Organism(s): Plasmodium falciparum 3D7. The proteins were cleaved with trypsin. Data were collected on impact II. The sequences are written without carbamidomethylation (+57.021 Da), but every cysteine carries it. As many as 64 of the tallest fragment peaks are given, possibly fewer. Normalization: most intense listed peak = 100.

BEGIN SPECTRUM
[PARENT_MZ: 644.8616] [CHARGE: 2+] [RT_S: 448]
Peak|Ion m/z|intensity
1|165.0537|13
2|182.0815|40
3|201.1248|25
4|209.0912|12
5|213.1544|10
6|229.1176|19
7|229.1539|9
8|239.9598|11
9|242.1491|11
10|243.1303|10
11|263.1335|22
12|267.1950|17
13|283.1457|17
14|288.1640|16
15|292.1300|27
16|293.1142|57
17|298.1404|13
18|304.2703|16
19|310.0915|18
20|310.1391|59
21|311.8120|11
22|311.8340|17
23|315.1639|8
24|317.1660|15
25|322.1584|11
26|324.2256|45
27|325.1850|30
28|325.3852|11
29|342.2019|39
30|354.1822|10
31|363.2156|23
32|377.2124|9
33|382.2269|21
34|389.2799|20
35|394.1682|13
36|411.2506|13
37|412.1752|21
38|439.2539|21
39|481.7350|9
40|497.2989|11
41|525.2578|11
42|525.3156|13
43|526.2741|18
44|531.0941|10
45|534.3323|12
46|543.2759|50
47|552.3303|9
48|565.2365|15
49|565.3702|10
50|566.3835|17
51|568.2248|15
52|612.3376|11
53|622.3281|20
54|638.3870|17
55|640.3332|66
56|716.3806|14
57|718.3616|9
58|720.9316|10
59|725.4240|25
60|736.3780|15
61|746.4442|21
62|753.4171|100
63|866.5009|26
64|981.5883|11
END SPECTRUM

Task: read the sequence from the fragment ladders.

Precursor m/z 644.8616, charge 2+, neutral mass 1287.709 Da.

y-ion ladder, read starting at the C-terminus, from H2O plus a proton (19.018):
y1 182.0815: +163.0637 = Y
y2 310.1391: +128.0576 = Q
y ion 746.4442: +436.3051 = a gap that this step does not resolve
From the end of the y ladder to the whole peptide (MH+): 542.27 = a gap that this step does not resolve

b series, N-terminal residue first, counted from a proton (1.007):
b2 229.1176: +228.1103 = a gap (could be D + L/I, or E + V, or M + P, in either order)
b3 342.2019: +113.0843 = L/I
b5 543.2759: +201.0740 = a gap (could be N + S, in either order)
b6 640.3332: +97.0573 = P
b7 753.4171: +113.0839 = L/I
b8 866.5009: +113.0838 = L/I
Gap between the last b ion and the whole peptide (MH+, less water): 404.20 = a gap that this step does not resolve

Between the cleavages of b 866.5009 and y 310.1391, by the precursor mass: 113.08 = L/I

Partial sequence: [228.1103]L[201.0740]PLLLQY. Each L may be isoleucine.

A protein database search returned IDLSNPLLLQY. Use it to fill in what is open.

228.1103: ID, 228.111 by calculation
201.0740: SN, 201.075 by calculation
Its calculated mass is 1287.707 Da, and the precursor gives 1287.709.

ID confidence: almost certain, 99%
Peak labels: y1 = 182.0815 | a2 = 201.1248 | b2 = 229.1176 | int LQ = 242.1491 | y2-H2O = 292.1300 | y2-NH3 = 293.1142 | y2 = 310.1391 | int LSN = 315.1639 | int PLL = 324.2256 | int NPL = 325.1850 | b3 = 342.2019 | b5-H2O = 525.2578 | b5 = 543.2759 | int PLLLQ = 565.3702 | a6 = 612.3376 | b6-H2O = 622.3281 | b6 = 640.3332 | a7 = 725.4240 | b7-NH3 = 736.3780 | y6 = 746.4442 | b7 = 753.4171 | b8 = 866.5009